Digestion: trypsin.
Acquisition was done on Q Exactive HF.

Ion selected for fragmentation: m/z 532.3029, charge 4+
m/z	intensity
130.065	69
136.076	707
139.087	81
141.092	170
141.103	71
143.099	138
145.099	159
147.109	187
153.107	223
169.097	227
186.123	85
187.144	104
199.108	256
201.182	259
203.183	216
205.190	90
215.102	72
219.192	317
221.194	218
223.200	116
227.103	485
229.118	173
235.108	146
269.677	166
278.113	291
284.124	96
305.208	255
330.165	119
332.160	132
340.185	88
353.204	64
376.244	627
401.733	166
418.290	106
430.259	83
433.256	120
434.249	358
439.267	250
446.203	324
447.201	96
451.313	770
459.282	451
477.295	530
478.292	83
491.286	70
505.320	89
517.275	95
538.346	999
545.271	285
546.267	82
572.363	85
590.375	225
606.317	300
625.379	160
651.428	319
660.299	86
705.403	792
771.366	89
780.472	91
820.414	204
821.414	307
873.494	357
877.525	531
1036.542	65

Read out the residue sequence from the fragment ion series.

The precursor appears at m/z 532.3029 with charge 4+; its neutral mass is 2125.182 Da.

y series, read from the C-terminus, starting from water plus a proton (19.018):
y1 451.313: +432.295 = K(+304.21)
y2 538.346: +87.033 = S
y3 651.428: +113.082 = L/I
y4 780.472: +129.044 = E
y5 877.525: +97.053 = P
The whole peptide (MH+) lies 1248.66 above the last y ion, matching a stretch of undetermined residues

The b series is read from the N-terminus and starts from a proton (1.007):
b1 376.244: +375.237 = A with the terminal +304.21
b2 477.295: +101.051 = T
b3 590.375: +113.080 = L/I
b4 705.403: +115.028 = D
b6 873.494: +168.091 = a gap that fits A + P (order open)
b7 1036.542: +163.048 = Y

Given the precursor mass, the b ion at 1036.542 and the y ion at 877.525 break bonds that are 213.13 apart: a gap that fits G + R, or N + V (order open)

From these steps alone: [+304.2054]-ATLD(168.091 Da)Y(213.13 Da)PELSK[+304.2054]. Leu and Ile weigh the same, so both are written L.

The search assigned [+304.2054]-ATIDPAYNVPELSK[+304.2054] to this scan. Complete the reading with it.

168.091 = PA (calculated 168.090)
213.13 = NV (calculated 213.111)
Calculated mass 2125.188 Da; observed 2125.182 Da.

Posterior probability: 0.99
Annotation: 538.346 y(2), 705.403 b(4), 451.313 y(1), 136.076 immonium Y, 376.244 b(1), 877.525 y(5), 477.295 b(2), 227.103 int. PE, 459.282 b(2)-18, 873.494 b(6), 446.203 int. PAYN, 651.428 y(3), 278.113 int. YN, 545.271 int. PAYNV, 199.108 int. PE-28, 305.208 whole tag, 439.267 y(5)^2, 169.097 int. PA, 590.375 b(3), 229.118 int. ID, 269.677 y(2)^2, 235.108 int. AY, 332.160 int. PAY, 330.165 int. TID, 284.124 int. DPA, 780.472 y(4), 340.185 int. PEL, 572.363 b(3)-18, 430.259 y(5)-18^2, 141.103 int. PA-28, 1036.542 b(7)